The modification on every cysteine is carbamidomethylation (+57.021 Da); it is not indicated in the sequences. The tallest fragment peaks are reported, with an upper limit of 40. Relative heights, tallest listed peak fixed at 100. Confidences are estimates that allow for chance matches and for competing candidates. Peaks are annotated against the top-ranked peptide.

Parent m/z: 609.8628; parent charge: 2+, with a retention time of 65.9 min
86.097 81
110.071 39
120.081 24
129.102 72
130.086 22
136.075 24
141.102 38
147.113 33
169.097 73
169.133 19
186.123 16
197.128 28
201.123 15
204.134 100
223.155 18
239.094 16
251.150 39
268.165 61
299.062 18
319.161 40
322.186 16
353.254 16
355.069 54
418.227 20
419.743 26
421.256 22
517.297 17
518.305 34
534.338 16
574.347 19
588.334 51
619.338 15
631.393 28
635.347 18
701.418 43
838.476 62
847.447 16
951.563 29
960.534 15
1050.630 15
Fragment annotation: 147.113 = y1 +K, 204.134 = y2 +G, 319.161 = y3 +D, 418.227 = y4 +V, 517.297 = y5 +V, 588.334 = y6 +A, 701.418 = y7 +I, 838.476 = y8 +H, 419.743 = y8^2, 951.563 = y9 +I, 1050.630 = y10 +V, 574.347 = y11^2 +P, 169.097 = b2 +AP, 268.165 = b3 +V, 518.305 = b5 +IH, 631.393 = b6 +I, 129.102 = y1-H2O, 130.086 = y1-NH3, 186.123 = y2-H2O, 141.102 = a2, 169.133 = int. PV-CO, 197.128 = int. PV, 223.155 = int. IH-CO, 251.150 = int. IH, 322.186 = int. HIA, 421.256 = int. HIAV, 86.097 = Imm-L/I, 110.071 = Imm-H
Possible peptides:
* APVIHIAVVDGK, probability 0.99
Modified residues: none
Elemental formula: C56H95N15O15
Share of listed intensity explained: 81%
Bonds covered: 11 of 11
Order not fixed by the main ion series: none

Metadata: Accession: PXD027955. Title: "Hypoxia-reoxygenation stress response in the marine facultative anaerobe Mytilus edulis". The sample was prepared from Mytilus edulis. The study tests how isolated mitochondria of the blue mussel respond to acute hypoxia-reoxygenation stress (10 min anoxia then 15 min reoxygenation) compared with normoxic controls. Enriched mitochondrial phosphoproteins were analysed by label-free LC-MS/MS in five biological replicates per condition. Recorded for this sample: material: digestive gland mitochondria; extract: phosphoprotein enrichment; treatment: hypoxia-reoxygenation (10 min anoxia, 15 min reoxygenation). Peptides were generated by digestion with trypsin. Measurements were performed with Q Exactive as the instrument.